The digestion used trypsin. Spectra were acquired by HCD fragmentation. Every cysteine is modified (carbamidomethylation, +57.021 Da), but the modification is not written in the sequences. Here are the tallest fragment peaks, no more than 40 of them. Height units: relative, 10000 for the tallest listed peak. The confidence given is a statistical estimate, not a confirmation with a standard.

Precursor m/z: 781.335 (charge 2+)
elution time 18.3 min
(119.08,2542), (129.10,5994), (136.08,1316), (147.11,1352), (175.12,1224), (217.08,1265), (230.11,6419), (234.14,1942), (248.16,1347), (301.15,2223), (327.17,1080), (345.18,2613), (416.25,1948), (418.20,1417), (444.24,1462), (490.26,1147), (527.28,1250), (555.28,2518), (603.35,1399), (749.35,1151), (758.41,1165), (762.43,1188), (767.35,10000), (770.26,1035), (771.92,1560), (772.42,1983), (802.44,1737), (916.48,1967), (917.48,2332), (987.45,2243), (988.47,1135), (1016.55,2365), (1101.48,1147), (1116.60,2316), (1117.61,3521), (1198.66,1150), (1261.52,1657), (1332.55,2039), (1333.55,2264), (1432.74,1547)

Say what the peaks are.
129.10 y1-H2O; 136.08 imm Y; 147.11 y1; 230.11 b2; 248.16 y2; 301.15 b3; 555.28 y5; 749.35 y7-H2O; 767.35 y7; 987.45 y9; 1101.48 y10; 1261.52 y11; 1332.55 y12; 1333.55 y12 13C

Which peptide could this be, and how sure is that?
TQACNGYPDSGYTK, probability 0.99

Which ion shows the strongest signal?
m/z 767.35: y7, the last 7 residues (PDSGYTK), charge 1+.